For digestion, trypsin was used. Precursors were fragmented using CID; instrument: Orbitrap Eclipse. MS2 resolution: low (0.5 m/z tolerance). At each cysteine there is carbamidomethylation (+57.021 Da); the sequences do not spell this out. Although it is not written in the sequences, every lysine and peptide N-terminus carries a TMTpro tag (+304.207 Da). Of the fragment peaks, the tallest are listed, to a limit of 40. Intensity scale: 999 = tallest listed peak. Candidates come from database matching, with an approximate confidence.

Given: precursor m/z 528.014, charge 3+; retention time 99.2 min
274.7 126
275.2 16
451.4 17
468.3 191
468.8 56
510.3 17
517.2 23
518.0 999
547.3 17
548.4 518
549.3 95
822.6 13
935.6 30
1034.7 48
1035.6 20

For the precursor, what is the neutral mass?
Using (m/z − 1.00728) × 3, the mass is 1581.020 Da.

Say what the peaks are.
y1 (451.4) | y2 (548.4) | y2²⁺ (274.7) | b5 (822.6) | b6 (935.6) | b6²⁺ (468.3) | b7 (1034.7) | b7²⁺ (518.0) | y2 13C (549.3) | b7 13C (1035.6)

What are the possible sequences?
GLSLFLVPK
Conf.: 99%

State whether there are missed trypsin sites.
No site was missed.